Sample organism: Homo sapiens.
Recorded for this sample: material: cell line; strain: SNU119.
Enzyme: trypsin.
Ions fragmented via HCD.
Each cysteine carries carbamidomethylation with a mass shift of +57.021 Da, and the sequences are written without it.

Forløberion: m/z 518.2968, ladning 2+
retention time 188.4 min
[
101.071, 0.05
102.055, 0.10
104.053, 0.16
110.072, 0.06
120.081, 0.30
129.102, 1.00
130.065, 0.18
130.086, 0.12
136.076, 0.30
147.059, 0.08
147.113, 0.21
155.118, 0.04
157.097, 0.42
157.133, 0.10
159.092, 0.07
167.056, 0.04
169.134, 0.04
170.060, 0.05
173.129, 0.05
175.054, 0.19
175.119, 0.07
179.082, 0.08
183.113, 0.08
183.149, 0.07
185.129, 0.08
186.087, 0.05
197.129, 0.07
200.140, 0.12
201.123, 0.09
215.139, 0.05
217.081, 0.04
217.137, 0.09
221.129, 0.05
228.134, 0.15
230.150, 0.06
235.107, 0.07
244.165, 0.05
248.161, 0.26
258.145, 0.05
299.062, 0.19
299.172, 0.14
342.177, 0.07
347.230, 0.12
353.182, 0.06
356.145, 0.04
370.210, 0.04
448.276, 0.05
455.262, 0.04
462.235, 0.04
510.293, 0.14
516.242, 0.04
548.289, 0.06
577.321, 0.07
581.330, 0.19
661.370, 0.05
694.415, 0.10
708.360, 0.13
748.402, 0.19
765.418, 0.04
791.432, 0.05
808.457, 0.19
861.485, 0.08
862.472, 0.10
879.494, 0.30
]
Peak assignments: 147.113 [y1] | 248.161 [y2] | 347.230 [y3] | 510.293 [y4] | 581.330 [y5] | 694.415 [y6] | 808.457 [y7] | 879.494 [y8] | 157.097 [b1] | 228.134 [b2] | 342.177 [b3] | 455.262 [b4] | 130.086 [y1-17] | 230.150 [y2-18] | 791.432 [y7-17] | 861.485 [y8-18] | 862.472 [y8-17] | 129.102 [a1] | 200.140 [a2] | 157.133 [int(LA-28)] | 173.129 [int(VT-28)] | 183.113 [int(VT-18)] | 185.129 [int(LA)] | 186.087 [int(AN)] | 201.123 [int(VT)] | 235.107 [int(AY)] | 299.172 [int(ANL)] | 370.210 [int(ANLA)] | 462.235 [int(NLAY)] | 136.076 [immonium Y]
Call: [+43.0058]-IANLAYVTK, very high, 99%
Molecular formula: C47H78N12O14 | Monoisotopic mass: 1034.5760 Da | Precursor mass error: +2.9 ppm | Explained intensity: 62% | Protein: Helicase MOV-10 (MOV10, Q9HCE1) | Precursor neutral mass: 1034.579 Da | Residues the ladder does not order: none